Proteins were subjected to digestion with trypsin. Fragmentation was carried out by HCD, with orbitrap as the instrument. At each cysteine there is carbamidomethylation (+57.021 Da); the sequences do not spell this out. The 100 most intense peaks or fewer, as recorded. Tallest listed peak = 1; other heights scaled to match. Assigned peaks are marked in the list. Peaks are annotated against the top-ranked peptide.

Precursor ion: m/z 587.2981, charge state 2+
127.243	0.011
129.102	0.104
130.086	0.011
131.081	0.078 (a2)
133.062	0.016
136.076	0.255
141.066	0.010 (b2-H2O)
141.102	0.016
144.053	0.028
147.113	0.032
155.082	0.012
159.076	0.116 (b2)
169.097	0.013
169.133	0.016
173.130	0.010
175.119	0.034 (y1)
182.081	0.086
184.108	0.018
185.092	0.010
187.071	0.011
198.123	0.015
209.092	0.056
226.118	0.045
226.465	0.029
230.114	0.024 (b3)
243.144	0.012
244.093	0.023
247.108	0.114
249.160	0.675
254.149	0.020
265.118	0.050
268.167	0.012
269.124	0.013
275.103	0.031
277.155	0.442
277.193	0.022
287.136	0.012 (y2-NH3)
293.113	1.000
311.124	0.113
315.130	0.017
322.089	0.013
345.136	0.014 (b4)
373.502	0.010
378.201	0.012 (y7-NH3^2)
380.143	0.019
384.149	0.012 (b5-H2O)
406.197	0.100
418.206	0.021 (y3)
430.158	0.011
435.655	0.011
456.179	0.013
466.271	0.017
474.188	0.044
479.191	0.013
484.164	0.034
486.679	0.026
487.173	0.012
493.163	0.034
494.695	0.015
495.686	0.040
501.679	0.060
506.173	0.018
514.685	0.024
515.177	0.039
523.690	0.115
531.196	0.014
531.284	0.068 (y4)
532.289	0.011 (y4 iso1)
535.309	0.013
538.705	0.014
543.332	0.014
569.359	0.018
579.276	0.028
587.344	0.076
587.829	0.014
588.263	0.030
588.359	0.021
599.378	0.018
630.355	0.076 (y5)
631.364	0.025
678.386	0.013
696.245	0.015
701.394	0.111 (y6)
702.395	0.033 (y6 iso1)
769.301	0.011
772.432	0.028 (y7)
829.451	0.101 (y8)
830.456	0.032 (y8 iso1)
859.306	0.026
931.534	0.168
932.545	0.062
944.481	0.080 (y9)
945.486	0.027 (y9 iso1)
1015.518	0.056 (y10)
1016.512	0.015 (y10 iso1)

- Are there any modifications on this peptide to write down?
  No, none to report.

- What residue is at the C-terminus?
  Arginine, i.e. R.

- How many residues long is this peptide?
  The peptide has 12 residues.

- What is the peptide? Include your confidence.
  SAADGAAVLNER
Conf.: confident, 99%

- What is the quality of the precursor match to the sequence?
  Calculated m/z: 587.2966; error: +2.6 ppm.

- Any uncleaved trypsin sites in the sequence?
  Missed cleavages: none.